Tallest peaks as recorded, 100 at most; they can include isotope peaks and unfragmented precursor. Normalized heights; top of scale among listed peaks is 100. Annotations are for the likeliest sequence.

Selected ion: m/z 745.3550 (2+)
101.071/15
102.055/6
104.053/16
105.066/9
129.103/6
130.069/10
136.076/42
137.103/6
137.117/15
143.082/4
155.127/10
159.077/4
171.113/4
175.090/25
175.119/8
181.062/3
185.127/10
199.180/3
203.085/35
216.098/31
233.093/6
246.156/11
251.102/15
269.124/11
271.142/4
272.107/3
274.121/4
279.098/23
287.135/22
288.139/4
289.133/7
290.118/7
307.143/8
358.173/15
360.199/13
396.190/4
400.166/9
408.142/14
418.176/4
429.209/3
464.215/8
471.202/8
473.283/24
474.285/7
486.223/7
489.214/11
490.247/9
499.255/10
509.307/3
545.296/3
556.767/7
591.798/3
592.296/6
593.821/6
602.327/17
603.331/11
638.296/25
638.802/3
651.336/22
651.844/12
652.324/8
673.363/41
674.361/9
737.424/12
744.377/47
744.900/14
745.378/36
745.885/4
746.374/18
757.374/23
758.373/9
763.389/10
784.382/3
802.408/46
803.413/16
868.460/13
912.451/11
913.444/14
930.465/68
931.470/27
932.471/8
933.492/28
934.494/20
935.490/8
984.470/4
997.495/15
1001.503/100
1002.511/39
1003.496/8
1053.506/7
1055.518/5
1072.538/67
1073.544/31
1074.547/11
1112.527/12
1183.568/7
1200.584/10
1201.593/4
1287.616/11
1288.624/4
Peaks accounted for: 101.071: Q immonium, 102.055: E immonium, 104.053: M immonium, 143.082: int AA, 159.077: int AS, 175.090: a2, 175.119: y1, 203.085: b2, 216.098: int SQ, 246.156: y2, 269.124: int ASQ-H2O, 271.142: int QAA, 272.107: b3-H2O, 287.135: int ASQ, 288.139: int ASQ M+1, 290.118: b3, 358.173: int ASQA, 360.199: y3, 400.166: b4-H2O, 418.176: b4, 471.202: b5-H2O, 473.283: y4, 474.285: y4 M+1, 489.214: b5, 591.798: y11-H2O 2+, 602.327: y5, 603.331: y5 M+1, 673.363: y6, 674.361: y6 M+1, 802.408: y7, 803.413: y7 M+1, 912.451: y8-H2O, 913.444: y8-NH3, 930.465: y8, 931.470: y8 M+1, 932.471: y8 M+2, 984.470: y9-NH3, 1001.503: y9, 1002.511: y9 M+1, 1055.518: y10-NH3, 1072.538: y10, 1073.544: y10 M+1, 1074.547: y10 M+2, 1183.568: y11-NH3
Shortlist:
1. MASQAAQEAEINAR - 0.99
Formula: C59H100N20O23S
Matched intensity: 56%
Cleavages seen: 12 of 13
Protein: Laminin subunit gamma-1 (LAMC1, P11047)
Residues: 1491-1504
Protein's organism: Homo sapiens
Residues whose order the peaks leave open: M1-A2

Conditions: The analysed material came from Homo sapiens. Sample conditions: material: cultured cells; method: SILAC triplex (light, medium, heavy), Q Exactive HCD DDA; mixed cell types: embryonic stem cells, embryonic stem cell-derived MSC, bone marrow-derived MSC; extract: chromatin-bound protein fraction; fraction: 2. The method of fragmentation was HCD.